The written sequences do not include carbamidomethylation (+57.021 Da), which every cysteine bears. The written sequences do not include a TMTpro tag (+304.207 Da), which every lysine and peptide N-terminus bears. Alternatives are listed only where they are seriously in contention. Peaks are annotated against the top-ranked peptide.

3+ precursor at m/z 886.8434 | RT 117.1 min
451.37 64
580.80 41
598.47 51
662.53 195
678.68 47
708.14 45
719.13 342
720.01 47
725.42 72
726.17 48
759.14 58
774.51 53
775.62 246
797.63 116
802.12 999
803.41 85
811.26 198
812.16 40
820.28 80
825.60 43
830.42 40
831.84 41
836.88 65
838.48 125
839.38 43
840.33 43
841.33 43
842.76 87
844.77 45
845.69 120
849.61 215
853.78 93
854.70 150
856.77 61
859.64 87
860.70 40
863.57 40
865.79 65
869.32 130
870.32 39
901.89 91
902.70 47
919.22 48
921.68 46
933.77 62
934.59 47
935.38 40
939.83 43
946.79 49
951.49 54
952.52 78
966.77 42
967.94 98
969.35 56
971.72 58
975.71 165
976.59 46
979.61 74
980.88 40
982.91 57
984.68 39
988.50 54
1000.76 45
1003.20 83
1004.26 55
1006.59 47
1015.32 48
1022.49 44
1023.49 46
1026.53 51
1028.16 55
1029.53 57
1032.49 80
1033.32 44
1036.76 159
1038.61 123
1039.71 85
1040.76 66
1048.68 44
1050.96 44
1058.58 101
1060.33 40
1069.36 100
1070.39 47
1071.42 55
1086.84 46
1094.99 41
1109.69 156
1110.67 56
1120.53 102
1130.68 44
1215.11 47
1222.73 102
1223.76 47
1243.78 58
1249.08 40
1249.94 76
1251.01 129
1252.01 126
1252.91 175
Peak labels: y3 at 451.37 | b7^2 at 662.53 | b8^2 at 719.13 | y5 at 725.42 | b9^2 at 775.62 | b10-H2O^2 at 802.12 | b10^2 at 811.26 | y6 at 838.48 | y6 iso1 at 839.38 | b11-H2O^2 at 845.69 | b11^2 at 854.70 | y7 at 951.49 | b13^2 at 967.94 | y8 at 1038.61 | y8 iso1 at 1039.71 | y9 at 1109.69 | y9 iso1 at 1110.67 | y17^2 at 1120.53 | y10 at 1222.73 | y10 iso1 at 1223.76 | b6 at 1252.91
Candidate: DKELTGALIASLINCYIR
Assignment confidence: firm
Competing matches: none
Mods: only the fixed ones; Elemental formula: C106[13C]14H202N26[15N]4O34S; Error: +0.5 ppm; Explained intensity: 42%; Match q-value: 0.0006; Protein match: Nuclear pore complex protein Nup155 (NUP155, O75694); Residues: 830-847; Organism: Homo sapiens; Observed mass: 2657.508 Da; Order not shown by the fragments: K2-G6, N14-C15, Y16-R18

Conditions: Sample from Homo sapiens. The sample: material: retina (macular punch inferior to fovea); mixed in multiplex: post-mortem interval 12 h and 18 h, 7 donors; fraction: high pH fraction 50% acetonitrile. The digesting enzyme was trypsin. The mass spectrometer used was Orbitrap Eclipse, with CID as the fragmentation method. Fragment tolerance: 0.5 m/z.